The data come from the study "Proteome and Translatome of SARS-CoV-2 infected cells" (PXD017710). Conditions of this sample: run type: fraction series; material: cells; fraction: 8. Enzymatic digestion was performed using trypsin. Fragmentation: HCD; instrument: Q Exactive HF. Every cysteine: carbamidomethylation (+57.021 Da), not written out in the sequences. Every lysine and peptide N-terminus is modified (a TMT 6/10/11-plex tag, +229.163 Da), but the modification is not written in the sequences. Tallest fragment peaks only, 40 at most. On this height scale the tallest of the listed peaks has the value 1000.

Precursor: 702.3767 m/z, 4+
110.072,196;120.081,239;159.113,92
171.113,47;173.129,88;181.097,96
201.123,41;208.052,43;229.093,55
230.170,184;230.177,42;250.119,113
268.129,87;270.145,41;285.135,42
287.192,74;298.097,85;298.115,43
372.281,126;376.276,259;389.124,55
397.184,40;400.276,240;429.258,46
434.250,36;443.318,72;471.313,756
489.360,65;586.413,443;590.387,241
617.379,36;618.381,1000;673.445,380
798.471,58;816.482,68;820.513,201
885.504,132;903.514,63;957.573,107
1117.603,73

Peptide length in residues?
A total of 21 residues.

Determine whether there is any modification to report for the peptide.
The answer is no.

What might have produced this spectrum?
1) GIAFPTSISVNNCVCHFSPLK (99%)

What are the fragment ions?
b4+ (618.381), b3+ (471.313), y3+ (586.413), y4+ (673.445), y1+ (376.276), a4+ (590.387), b2+ (400.276), Imm-F (120.081), y5+ (820.513), Imm-H (110.072), cleaved tag (230.170), b7-H2O+ (885.504), a2+ (372.281), y6+ (957.573), internal-SI-CO (173.129), internal-CH (298.097), b1+ (287.192), y7+ (1117.603), a3+ (443.318), b6+ (816.482), y2+ (489.360), b7+ (903.514), b6-H2O+ (798.471), internal-NNC (389.124), internal-NN (229.093), internal-HF (285.135), internal-SI (201.123)